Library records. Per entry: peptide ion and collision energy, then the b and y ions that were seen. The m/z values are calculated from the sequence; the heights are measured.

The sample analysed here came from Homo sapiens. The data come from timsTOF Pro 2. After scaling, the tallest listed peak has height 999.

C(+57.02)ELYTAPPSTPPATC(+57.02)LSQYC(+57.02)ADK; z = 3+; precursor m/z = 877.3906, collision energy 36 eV
290.081 379 b(2)
403.165 466 b(3)
493.208 246 y(4)
566.228 341 b(4)
623.266 583 y(10)(2+)
667.276 470 b(5)
738.313 246 b(6)
755.837 999 y(13)(2+)
871.361 654 y(7)
946.930 425 y(17)(2+)
982.448 416 y(18)(2+)
984.445 250 y(8)
1114.504 366 y(20)(2+)
1120.498 320 b(10)
1245.524 391 y(10)

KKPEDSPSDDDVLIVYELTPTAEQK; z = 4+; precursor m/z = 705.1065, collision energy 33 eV
337.179 146 y(6)(2+)
387.703 707 y(7)(2+)
404.214 173 y(3)
475.251 362 y(4)
576.299 259 y(5)
598.320 362 b(5)
607.762 339 b(11)(2+)
657.296 567 b(12)(2+)
673.352 850 y(6)
685.352 305 b(6)
696.374 561 y(12)(2+)
713.838 999 b(13)(2+)
770.380 637 b(14)(2+)
774.399 398 y(7)
819.915 620 b(15)(2+)
887.483 332 y(8)
901.446 591 b(16)(2+)
965.968 677 b(17)(2+)
1016.526 335 y(9)
1099.490 435 b(10)
1179.589 239 y(10)
1313.586 411 b(12)

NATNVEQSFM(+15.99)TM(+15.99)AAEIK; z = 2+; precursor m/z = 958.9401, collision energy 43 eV
389.239 724 y(3)
460.277 999 y(4)
500.246 838 b(5)
531.314 742 y(5)
629.289 473 b(6)
678.349 359 y(6)
757.348 951 b(7)
844.380 449 b(8)
1073.501 305 y(9)
1160.533 389 y(10)
1288.591 580 y(11)
1417.634 676 y(12)
1457.604 431 b(13)
1516.702 508 y(13)

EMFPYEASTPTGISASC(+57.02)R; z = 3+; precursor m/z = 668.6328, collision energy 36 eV
422.182 999 y(3)
474.732 736 y(9)(2+)
493.219 523 y(4)
505.212 342 b(4)
580.251 972 y(5)
693.335 456 y(6)
750.343 488 y(14)(2+)
750.356 484 y(7)
797.317 539 b(6)
851.404 983 y(8)
948.457 358 y(9)
1049.504 496 y(10)
1056.434 248 b(9)
1336.616 263 y(13)

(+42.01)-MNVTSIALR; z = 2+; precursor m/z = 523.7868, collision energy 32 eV
288.101 342 b(2)
359.240 648 y(3)
559.356 999 y(5)
660.404 565 y(6)
759.472 661 y(7)
873.515 403 y(8)

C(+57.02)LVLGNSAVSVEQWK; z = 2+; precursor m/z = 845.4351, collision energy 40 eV
274.122 895 b(2)
333.192 837 y(2)
373.190 552 b(3)
461.251 929 y(3)
486.274 964 b(4)
590.293 709 y(4)
657.339 999 b(6)
689.362 656 y(5)
776.394 412 y(6)
815.408 645 b(8)
875.462 784 y(7)
914.476 616 b(9)
1001.508 685 b(10)
1033.531 621 y(9)
1147.574 842 y(10)
1204.596 523 y(11)
1317.680 441 y(12)

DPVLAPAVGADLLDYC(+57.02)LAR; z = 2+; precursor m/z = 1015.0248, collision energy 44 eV
312.155 531 b(3)
425.239 415 b(4)
496.277 999 b(5)
664.366 357 b(7)
682.334 215 y(5)
763.435 354 b(8)
1365.683 122 y(12)
1533.773 482 y(14)

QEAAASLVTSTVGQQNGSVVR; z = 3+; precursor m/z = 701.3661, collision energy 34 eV
329.146 590 b(3)
373.256 721 y(3)
400.183 846 b(4)
444.238 908 y(8)(2+)
471.220 465 b(5)
517.309 749 y(5)
522.283 738 y(10)(2+)
558.252 732 b(6)
631.352 743 y(6)
671.336 999 b(7)
759.411 551 y(7)
770.404 562 b(8)
871.452 488 b(9)
887.469 789 y(8)
887.476 528 y(18)(2+)
944.491 687 y(9)
1043.559 579 y(10)
1144.607 414 y(11)
1215.622 426 b(13)
1332.687 539 y(13)

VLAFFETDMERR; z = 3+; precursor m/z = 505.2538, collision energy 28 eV
331.220 263 y(2)
404.193 318 y(6)(2+)
460.263 213 y(3)
542.248 640 y(8)(2+)
591.303 380 y(4)
615.782 414 y(9)(2+)
651.301 999 y(10)(2+)
706.330 190 y(5)
707.843 254 y(11)(2+)
807.378 314 y(6)

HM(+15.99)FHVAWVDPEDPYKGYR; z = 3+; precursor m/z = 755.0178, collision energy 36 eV
370.171 631 b(6)(2+)
392.211 559 y(6)(2+)
395.204 321 y(3)
432.170 334 b(3)
463.211 837 b(7)(2+)
512.745 390 b(8)(2+)
523.299 490 y(4)
562.772 500 y(9)(2+)
569.229 253 b(4)
570.258 481 b(9)(2+)
620.286 453 y(10)(2+)
668.297 31 b(5)
683.306 340 b(11)(2+)
739.334 247 b(6)
740.819 244 b(12)(2+)
783.415 999 y(6)
789.346 343 b(13)(2+)
798.378 659 y(13)(2+)
847.912 81 y(14)(2+)
898.442 284 y(7)
916.442 521 y(15)(2+)
925.414 169 b(7)
963.436 421 b(16)(2+)
1024.482 412 b(8)
1027.484 502 y(8)
1124.537 328 y(9)
1139.509 244 b(9)
1239.564 181 y(10)
1338.632 209 y(11)
1480.631 231 b(12)

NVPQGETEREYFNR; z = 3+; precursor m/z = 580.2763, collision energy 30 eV
507.244 204 y(7)(2+)
557.767 150 y(8)(2+)
599.294 51 y(4)
650.799 114 y(10)(2+)
652.299 35 b(11)(2+)
714.829 89 y(11)(2+)
728.336 89 y(5)
763.355 999 y(12)(2+)
884.437 74 y(6)

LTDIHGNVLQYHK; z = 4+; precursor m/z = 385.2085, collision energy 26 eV
284.172 829 y(2)
376.190 999 b(7)(2+)
443.250 624 b(4)
447.235 857 y(3)
546.296 568 b(10)(2+)
548.288 891 y(9)(2+)
575.294 681 y(4)
637.330 568 b(6)
688.378 693 y(5)
751.373 500 b(7)
787.446 659 y(6)
850.442 454 b(8)
901.489 670 y(7)
958.510 738 y(8)